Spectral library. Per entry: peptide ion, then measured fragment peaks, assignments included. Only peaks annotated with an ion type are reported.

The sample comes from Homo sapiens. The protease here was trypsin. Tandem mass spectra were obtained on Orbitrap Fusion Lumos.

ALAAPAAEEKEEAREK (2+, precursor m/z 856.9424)
(141.102) 3 "int AP-CO"
(157.133) 17 "a2"
(169.097) 6 "int AP"
(185.128) 26 "b2"
(240.134) 6 "int AAP"
(256.165) 57 "b3"
(299.207) 6 "a4"
(311.172) 3 "int AAPA"
(327.202) 10 "b4"
(353.219) 3 "int LAAP"
(369.177) 6 "int PAAE"
(503.294) 9 "y4"
(609.800) 4 "y10(2+)"
(632.333) 6 "y5"
(684.840) 4 "y12-H2O(2+)"
(685.338) 5 "y12-NH3(2+)"
(693.846) 57 "y12(2+)"
(710.359) 2 "b14-H2O(2+)"
(720.856) 3 "y13-NH3(2+)"
(729.365) 17 "y13(2+)"
(761.378) 9 "y6"
(764.883) 11 "y14(2+)"
(847.933) 7 "precursor-H2O(2+)"
(889.471) 10 "y7"
(1018.514) 11 "y8"
(1147.556) 10 "y9"
(1218.593) 14 "y10"
(1289.632) 14 "y11"
(1368.675) 4 "y12-H2O"
(1369.660) 3 "y12-NH3"
(1386.682) 100 "y12"
(1457.714) 9 "y13"
(1528.756) 7 "y14"
ID confidence: 99%